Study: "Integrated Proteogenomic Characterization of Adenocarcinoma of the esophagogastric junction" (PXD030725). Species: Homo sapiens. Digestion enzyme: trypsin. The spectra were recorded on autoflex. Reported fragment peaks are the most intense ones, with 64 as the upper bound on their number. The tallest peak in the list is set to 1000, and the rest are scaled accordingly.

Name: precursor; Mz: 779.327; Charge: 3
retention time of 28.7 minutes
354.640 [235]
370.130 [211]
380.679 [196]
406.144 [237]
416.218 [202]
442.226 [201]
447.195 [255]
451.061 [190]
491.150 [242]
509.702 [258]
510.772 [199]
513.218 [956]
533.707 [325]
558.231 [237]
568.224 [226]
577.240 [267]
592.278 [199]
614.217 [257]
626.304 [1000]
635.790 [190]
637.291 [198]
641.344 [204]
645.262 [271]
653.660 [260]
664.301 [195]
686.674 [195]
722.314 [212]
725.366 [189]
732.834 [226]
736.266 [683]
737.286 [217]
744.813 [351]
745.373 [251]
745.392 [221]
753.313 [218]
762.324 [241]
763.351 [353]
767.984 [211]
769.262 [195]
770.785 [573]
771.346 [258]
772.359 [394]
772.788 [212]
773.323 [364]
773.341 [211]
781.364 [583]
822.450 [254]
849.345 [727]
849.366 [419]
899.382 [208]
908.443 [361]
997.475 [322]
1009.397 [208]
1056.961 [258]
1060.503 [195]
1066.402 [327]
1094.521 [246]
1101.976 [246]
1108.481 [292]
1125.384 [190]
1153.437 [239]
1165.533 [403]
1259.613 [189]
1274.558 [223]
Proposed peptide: HSSYTC(+57.02)IC(+57.02)GSGENSAVLHYGH 99%
Modifications: carbamidomethylation on C6 and carbamidomethylation on C8; Elemental formula: C97H142N30O34S2; Monoisotopic mass: 2334.9746 Da; Bonds covered: 11 of 20; Source protein: Xaa-Pro dipeptidase (PEPD, P12955); Organism: Homo sapiens; Observed mass: 2334.959 Da; Cleavage: one end was not made by the enzyme; Stretches of unproven order: H1-C6, G11-E12, H18-H21
Fragment assignments: 513.22 is y4, 626.30 is y5, 725.37 is y6, 442.23 is y8++, 997.48 is y9, 592.28 is y11++, 635.79 is y12++, 664.30 is y13++, 736.27 is b6, 849.37 is b7, 1009.40 is b8, 1066.40 is b9, 533.71 is b9++, 1153.44 is b10, 770.79 is b14++, 1165.53 is y11-H2O, 558.23 is b5-H2O, 568.22 is b10-H2O++, 773.32 is parent-H2O+++